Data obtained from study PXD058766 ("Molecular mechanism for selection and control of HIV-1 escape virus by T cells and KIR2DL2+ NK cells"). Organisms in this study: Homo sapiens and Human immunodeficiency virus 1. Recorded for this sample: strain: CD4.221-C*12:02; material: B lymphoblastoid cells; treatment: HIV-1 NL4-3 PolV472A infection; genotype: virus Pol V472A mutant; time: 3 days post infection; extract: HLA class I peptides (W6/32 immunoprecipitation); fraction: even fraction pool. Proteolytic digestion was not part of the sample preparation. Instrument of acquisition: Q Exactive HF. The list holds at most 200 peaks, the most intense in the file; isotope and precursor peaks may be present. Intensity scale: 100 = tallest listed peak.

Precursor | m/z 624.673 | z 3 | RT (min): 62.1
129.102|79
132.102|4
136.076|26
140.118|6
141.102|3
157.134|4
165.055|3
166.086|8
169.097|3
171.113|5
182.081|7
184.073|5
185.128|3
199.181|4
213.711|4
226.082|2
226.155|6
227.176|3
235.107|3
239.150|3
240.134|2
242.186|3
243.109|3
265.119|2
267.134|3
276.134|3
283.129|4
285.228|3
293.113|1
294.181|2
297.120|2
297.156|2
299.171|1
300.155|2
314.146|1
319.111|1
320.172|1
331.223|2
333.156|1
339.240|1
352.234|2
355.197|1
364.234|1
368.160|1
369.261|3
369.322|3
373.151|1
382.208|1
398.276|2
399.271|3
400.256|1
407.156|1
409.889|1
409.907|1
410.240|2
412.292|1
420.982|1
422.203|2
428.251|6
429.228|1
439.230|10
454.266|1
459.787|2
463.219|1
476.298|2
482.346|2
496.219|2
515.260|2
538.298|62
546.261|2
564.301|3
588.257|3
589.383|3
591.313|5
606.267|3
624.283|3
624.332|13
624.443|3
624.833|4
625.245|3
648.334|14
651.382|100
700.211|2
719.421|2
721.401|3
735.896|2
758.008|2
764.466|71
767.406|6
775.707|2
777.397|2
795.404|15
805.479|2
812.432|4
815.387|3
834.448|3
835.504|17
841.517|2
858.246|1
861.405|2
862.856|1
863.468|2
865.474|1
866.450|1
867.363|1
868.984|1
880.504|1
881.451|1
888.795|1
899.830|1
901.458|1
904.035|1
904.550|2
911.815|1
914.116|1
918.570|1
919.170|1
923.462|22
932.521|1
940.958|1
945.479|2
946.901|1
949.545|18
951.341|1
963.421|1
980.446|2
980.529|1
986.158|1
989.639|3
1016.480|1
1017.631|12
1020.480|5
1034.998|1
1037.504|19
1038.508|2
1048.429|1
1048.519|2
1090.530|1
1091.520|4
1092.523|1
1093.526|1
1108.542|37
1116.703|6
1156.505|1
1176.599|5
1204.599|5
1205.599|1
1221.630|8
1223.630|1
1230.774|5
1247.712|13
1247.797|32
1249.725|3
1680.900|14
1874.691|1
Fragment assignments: 136.08 immonium Y, 141.10 b3-18^2+, 157.13 int(AL-28), 171.11 int(LG), 185.13 int(AL), 199.18 int(LI-28), 227.18 int(LI), 242.19 b2, 243.11 int(QN), 265.12 y2-18, 276.13 int(FQ), 283.13 y2, 293.11 int(EY), 299.17 int(NAL), 300.16 int(LGE), 314.15 int(QNA), 320.17 int(RY), 333.16 int(GFQ), 368.16 int(YGF), 369.26 int(IVR), 400.26 a4, 407.16 int(GEYG), 410.24 b4-18, 422.20 y3-17, 428.25 b4, 439.23 y3, 463.22 int(LGEY), 482.35 int(LIVR), 496.22 int(YGFQ), 538.30 y4, 546.26 b10-17^2+, 591.31 b5, 648.33 b6, 651.38 y5, 764.47 y6, 767.41 a7, 777.40 b7-18, 795.40 b7, 835.50 y7, 923.46 b8, 932.52 y8-17, 949.55 y8, 1020.48 b9-17, 1037.50 b9, 1038.51 b9 isotope, 1090.53 b10-18, 1091.52 b10-17, 1092.52 b10-17 isotope, 1093.53 b10-17 2nd isotope, 1108.54 b10, 1204.60 b11-17, 1205.60 b11-17 isotope, 1221.63 b11
Proposed peptide: KLGEYGFQNALIVRYT
Certainty: 0.99
Other contenders: none close
Elemental formula: C87H134N22O24; Theoretical neutral mass: 1870.9941 Da; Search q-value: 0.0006; Species: Bos taurus